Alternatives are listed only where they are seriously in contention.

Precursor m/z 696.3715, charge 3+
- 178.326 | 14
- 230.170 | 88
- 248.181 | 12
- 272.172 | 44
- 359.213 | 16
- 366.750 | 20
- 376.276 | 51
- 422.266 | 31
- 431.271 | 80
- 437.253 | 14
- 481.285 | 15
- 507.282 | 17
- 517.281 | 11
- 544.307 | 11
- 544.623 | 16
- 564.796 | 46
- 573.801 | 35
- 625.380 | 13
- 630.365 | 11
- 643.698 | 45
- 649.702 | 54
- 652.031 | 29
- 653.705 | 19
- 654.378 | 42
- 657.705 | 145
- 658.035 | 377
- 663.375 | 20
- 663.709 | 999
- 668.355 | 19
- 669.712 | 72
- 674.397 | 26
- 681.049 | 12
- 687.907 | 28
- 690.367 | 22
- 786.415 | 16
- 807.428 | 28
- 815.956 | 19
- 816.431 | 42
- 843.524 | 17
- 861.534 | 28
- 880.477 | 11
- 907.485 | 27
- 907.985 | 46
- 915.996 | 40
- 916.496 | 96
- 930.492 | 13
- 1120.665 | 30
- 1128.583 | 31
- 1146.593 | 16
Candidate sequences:
1) (tmt)-ESALSRAS(ph)DESLRK(tmt)	80%
2) (tmt)-ESALS(ph)RASDESLRK(tmt)	15%
Too few site-determining ions to place the modification firmly.
Protein: Sodium-dependent phosphate transporter 2 (Slc20a2, Q80UP8)
Protein positions: 249-262
Organism: Mus musculus
Measured neutral mass: 2086.093 Da
Peak identities (first sequence): 230.170 (cleaved tag); 359.213 (b1); 366.750 (y4 2+); 376.276 (y1); 422.266 (y5-H2O 2+); 431.271 (y5 2+); 437.253 (b6 2+); 507.282 (b8-H3PO4 2+); 517.281 (b3); 564.796 (b9-H3PO4 2+); 630.365 (b4); 663.709 (precursor-H3PO4 3+); 690.367 (precursor-H2O 3+); 807.428 (b13-H3PO4 2+); 815.956 (y13-H3PO4 2+); 843.524 (y5-H2O); 861.534 (y5); 1128.583 (b9-H3PO4)

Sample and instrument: Source organism: Mus musculus. Conditions of this sample: strain: C57BL/6J; material: quadriceps muscle; extract: TiO2 phosphopeptide enrichment (acetyl-lysine flow-through); sex: male; mixed groups: young, aged, aged + Corylin, pooled reference. The digesting enzyme was trypsin. MS used: Orbitrap Fusion Lumos.